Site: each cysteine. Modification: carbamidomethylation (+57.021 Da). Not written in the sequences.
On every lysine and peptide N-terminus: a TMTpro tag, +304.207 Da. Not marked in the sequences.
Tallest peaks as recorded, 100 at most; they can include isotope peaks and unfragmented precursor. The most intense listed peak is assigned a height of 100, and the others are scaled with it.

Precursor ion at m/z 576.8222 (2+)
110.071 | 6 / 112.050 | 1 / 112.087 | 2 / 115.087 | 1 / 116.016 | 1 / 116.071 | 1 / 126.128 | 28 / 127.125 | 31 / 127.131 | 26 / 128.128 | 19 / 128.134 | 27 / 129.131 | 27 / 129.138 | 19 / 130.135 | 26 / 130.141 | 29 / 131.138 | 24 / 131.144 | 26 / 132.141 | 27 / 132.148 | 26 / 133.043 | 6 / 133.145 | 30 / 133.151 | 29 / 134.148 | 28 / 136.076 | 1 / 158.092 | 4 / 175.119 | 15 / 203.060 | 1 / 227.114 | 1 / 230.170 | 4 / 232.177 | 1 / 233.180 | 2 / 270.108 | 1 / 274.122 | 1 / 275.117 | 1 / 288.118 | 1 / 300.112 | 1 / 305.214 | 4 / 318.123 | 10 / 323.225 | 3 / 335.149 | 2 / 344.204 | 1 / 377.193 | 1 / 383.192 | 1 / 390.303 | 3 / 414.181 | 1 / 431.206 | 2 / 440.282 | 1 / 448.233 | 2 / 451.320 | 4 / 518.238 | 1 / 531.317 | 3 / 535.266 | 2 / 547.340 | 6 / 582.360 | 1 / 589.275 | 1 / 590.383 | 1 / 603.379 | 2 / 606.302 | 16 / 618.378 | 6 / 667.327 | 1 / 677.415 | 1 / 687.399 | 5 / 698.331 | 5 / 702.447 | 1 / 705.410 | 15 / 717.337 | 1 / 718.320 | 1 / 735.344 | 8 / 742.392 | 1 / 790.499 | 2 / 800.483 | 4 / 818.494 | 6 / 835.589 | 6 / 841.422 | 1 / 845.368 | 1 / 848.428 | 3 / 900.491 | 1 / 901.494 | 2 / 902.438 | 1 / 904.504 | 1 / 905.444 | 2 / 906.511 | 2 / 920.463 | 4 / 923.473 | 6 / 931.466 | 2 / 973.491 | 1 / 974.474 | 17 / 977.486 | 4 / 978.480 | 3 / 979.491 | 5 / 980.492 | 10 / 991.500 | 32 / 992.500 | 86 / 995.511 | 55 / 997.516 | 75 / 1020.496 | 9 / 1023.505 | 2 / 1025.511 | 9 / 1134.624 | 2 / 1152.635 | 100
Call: IEASLCR
Posterior probability: 99%
Could also be: none found
Mods: only the fixed ones
Chemical formula: C42[13C]7H86N12[15N]2O15S
Calculated mass: 1151.6293 Da
Precursor mass error: +0.4 ppm
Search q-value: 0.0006
Precursor neutral mass: 1151.630 Da
Fragment ions: 112.09 R-NH3 immonium, 126.13 reporter, 127.13 reporter, 127.13 reporter, 128.13 reporter, 128.13 reporter, 129.13 reporter, 129.14 reporter, 130.14 reporter, 130.14 reporter, 131.14 reporter, 131.14 reporter, 132.14 reporter, 132.15 reporter, 133.04 C(cam) immonium, 133.15 reporter, 133.15 reporter, 134.15 reporter, 158.09 y1-NH3, 175.12 y1, 305.21 tag ion, 318.12 y2-NH3, 335.15 y2, 390.30 a1, 431.21 y3-NH3, 448.23 y3, 518.24 y4-NH3, 535.27 y4, 547.34 b2, 589.28 y5-NH3, 590.38 a3, 606.30 y5, 618.38 b3, 677.42 a4, 687.40 b4-H2O, 705.41 b4, 717.34 y6-H2O, 718.32 y6-NH3, 735.34 y6, 790.50 a5, 800.48 b5-H2O, 818.49 b5, 1152.64 prec

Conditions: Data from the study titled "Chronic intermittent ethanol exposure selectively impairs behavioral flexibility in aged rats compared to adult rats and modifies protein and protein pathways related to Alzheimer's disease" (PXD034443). This one is from Rattus norvegicus. Protease for the digest: trypsin. Analysis was carried out on Q Exactive HF.